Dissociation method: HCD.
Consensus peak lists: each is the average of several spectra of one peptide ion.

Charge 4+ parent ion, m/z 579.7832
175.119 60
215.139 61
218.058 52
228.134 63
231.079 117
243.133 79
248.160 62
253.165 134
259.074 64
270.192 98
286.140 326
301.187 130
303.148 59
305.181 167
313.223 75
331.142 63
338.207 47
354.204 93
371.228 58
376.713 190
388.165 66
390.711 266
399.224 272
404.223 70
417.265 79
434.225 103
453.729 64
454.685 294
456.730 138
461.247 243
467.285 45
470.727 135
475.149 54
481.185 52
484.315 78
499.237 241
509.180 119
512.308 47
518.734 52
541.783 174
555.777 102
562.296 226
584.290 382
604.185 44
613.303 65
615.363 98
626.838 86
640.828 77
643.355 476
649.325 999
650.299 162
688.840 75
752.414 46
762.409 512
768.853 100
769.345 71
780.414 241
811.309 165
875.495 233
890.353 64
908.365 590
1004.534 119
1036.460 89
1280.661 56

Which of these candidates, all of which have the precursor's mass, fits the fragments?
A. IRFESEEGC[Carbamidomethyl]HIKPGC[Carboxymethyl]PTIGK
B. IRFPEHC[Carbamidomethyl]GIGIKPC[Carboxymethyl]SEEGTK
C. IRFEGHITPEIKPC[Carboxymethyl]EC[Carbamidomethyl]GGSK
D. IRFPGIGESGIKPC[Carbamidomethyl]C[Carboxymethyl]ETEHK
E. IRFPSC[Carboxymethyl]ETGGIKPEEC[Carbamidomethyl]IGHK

(B)
Match counts for b and y ions: 2 for A, 22 for B, 2 for C, 3 for D and 4 for E.

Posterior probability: 99%
Peak assignments: [(248.16, "y2"), (305.18, "y3"), (434.23, "y4"), (650.30, "y6"), (811.31, "y7"), (908.37, "y8"), (454.69, "y8^2"), (1036.46, "y9"), (518.73, "y9^2"), (688.84, "y13^2"), (768.85, "y14^2"), (270.19, "b2"), (417.27, "b3"), (643.36, "b5"), (780.41, "b6"), (390.71, "b6^2"), (470.73, "b7^2"), (499.24, "b8^2"), (555.78, "b9^2"), (584.29, "b10^2"), (1280.66, "b11"), (640.83, "b11^2"), (890.35, "y8-H2O"), (253.17, "b2-NH3"), (762.41, "b6-H2O"), (615.36, "a5"), (752.41, "a6"), (218.06, "internal-C[Carbamidomethyl]G"), (228.13, "internal-GIG"), (231.08, "internal-PC[Carboxymethyl]-CO"), (259.07, "internal-PC[Carboxymethyl]"), (331.14, "internal-C[Carbamidomethyl]GI"), (388.17, "internal-C[Carbamidomethyl]GIG"), (475.15, "internal-PC[Carboxymethyl]SE"), (604.19, "internal-PC[Carboxymethyl]SEE"), (769.35, "y14^2 13C")]